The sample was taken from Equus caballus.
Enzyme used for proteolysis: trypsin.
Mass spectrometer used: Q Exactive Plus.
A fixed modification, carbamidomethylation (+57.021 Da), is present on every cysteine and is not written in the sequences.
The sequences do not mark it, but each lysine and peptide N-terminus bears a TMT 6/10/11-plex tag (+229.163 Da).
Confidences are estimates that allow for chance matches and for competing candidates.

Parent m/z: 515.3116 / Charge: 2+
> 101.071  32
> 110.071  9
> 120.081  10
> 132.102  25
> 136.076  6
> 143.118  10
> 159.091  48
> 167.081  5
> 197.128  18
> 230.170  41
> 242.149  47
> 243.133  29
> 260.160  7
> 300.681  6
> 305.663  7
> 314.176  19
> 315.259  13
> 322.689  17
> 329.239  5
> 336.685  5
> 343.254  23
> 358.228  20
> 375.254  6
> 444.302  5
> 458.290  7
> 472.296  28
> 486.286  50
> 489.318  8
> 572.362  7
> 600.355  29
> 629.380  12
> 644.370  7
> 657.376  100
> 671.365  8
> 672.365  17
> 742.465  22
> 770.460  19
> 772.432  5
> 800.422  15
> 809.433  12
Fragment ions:
y1+	132.10
y2+	260.16
b1+	343.25
b2+	472.30
b3+	600.36
b4+	657.38
b5+	770.46
y2-H2O+	242.15
y2-NH3+	243.13
a1+	315.26
a2+	444.30
a3+	572.36
a4+	629.38
a5+	742.47
imm(Q)	101.07
whole tag	230.17
Leading candidate: LEQGIQL (prob. 0.99)
Elemental formula: C43[13C]4H81N10[15N]O14
Error: +1.7 ppm
Cleavages seen: 6 of 6
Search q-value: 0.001
Protein's organism: Equus caballus
Peptide ends: one end was not made by the enzyme